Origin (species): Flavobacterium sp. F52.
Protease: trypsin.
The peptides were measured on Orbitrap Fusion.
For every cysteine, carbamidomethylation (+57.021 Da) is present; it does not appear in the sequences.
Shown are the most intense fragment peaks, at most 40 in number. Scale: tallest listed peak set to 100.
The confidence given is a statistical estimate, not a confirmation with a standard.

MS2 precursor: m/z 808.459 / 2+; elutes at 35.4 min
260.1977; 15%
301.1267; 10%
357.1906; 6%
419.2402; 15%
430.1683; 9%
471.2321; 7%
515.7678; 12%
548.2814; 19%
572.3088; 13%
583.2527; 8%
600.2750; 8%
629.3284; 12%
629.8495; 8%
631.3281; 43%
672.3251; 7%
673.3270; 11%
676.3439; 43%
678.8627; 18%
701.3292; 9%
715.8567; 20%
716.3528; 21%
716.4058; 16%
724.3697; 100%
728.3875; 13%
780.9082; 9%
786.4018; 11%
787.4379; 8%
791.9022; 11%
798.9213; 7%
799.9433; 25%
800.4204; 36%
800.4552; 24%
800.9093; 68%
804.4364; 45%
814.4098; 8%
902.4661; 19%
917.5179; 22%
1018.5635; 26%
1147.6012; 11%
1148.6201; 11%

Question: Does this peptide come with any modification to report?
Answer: Negative.

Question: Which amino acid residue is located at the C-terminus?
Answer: Lysine, i.e. K.

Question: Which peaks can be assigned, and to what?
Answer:
260.1977,y2
716.4058,b6
787.4379,b7
902.4661,b8
515.7678,b9(2+)
572.3088,b10(2+)
629.3284,b11(2+)
678.8627,b12(2+)
799.9433,p-NH3(2+)

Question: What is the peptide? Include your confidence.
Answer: RIVFAEADQLNVLK (0.99)